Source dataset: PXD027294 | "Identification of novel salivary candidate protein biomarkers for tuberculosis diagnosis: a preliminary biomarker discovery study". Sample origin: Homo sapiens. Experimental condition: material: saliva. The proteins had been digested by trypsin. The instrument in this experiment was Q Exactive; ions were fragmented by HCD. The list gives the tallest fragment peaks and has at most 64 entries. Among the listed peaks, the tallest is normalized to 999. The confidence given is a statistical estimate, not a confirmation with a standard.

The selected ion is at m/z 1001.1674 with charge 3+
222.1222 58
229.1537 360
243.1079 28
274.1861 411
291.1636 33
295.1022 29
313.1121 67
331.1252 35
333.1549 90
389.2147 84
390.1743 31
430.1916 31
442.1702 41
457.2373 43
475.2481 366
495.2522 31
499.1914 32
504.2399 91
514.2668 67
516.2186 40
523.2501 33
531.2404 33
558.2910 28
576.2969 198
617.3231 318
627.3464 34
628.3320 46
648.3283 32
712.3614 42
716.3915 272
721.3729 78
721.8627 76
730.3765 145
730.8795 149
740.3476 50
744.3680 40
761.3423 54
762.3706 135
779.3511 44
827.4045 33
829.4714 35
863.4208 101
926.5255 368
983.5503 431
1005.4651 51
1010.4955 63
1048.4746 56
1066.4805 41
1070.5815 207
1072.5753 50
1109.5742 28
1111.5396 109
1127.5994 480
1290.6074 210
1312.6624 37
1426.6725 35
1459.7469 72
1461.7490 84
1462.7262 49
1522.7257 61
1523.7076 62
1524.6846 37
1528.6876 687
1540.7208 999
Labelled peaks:
- int(GNA), 243.1079
- y2, 274.1861
- int(FGQ), 333.1549
- y3, 389.2147
- int(FGQG), 390.1743
- b5-NH3, 442.1702
- y4, 504.2399
- y5, 617.3231
- y12^2, 628.3320
- y13-NH3^2, 648.3283
- y6, 716.3915
- y14-H2O^2, 721.3729
- y14-NH3^2, 721.8627
- y14^2, 730.3765
- y14^2 iso1, 730.8795
- y7, 829.4714
- y8, 926.5255
- y9, 983.5503
- y10, 1070.5815
- y11, 1127.5994
- y14, 1459.7469
Interpretation: QLGCGWAM[Oxidation]LAPGNARFGQGSGPIVLDDVR - good
Chemical formula: C130H205N39O39S2 | Precursor mass error: +3.5 ppm | Protein match: Scavenger receptor cysteine-rich domain-containing protein DMBT1 (DMBT1, Q9UGM3) | Species: Homo sapiens | Measured neutral mass: 3000.480 Da | Residues the ladder does not order: Q1-R15, F16-G17, V28-R29